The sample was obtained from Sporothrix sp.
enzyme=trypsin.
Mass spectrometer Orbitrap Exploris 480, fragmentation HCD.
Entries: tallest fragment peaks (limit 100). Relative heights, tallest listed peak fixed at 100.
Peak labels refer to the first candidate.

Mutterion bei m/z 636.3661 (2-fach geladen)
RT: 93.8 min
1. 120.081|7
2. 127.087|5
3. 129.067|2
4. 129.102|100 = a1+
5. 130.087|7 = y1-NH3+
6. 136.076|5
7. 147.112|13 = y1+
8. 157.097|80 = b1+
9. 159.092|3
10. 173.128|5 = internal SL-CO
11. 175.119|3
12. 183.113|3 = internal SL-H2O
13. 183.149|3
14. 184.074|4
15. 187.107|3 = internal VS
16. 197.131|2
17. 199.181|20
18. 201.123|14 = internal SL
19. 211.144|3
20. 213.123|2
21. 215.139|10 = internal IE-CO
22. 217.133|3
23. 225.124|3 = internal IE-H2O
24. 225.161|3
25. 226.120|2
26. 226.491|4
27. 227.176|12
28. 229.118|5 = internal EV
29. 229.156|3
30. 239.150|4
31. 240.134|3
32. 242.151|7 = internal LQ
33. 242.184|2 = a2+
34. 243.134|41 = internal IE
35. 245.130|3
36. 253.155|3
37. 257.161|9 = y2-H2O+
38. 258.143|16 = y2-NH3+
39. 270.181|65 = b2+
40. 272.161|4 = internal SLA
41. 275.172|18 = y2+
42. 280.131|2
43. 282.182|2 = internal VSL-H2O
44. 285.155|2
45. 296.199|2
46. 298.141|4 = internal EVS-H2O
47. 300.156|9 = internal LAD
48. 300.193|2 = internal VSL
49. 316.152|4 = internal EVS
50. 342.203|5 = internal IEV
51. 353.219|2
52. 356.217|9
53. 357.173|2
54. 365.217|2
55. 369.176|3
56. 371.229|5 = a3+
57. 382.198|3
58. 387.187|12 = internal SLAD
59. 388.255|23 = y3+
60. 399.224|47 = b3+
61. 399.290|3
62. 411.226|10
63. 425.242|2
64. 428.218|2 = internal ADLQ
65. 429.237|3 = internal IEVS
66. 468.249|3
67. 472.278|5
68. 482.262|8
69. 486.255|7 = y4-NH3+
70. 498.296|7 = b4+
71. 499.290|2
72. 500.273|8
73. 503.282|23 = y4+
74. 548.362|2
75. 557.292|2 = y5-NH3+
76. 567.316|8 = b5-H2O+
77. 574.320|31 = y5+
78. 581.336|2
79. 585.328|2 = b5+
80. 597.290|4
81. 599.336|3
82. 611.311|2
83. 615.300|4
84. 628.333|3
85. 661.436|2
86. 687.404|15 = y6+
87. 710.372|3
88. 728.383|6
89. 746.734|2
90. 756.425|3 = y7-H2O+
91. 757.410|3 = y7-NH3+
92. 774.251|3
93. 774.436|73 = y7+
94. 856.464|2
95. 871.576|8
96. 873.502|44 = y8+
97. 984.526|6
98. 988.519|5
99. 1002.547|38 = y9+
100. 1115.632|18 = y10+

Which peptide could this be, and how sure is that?
(carb)-IIEVSLADLQK
P(correct): 0.90
Other candidates: n/a

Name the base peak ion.
The peak at m/z 129.102 is the ion a1+, which here means the first residue (I), charge 1+, minus CO.

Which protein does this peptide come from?
Small ribosomal subunit protein eS1 (RPS1, A0ABP0AYB4, Sporothrix eucalyptigena), residues 70 to 80 (not unique: other genes encoding it, 1).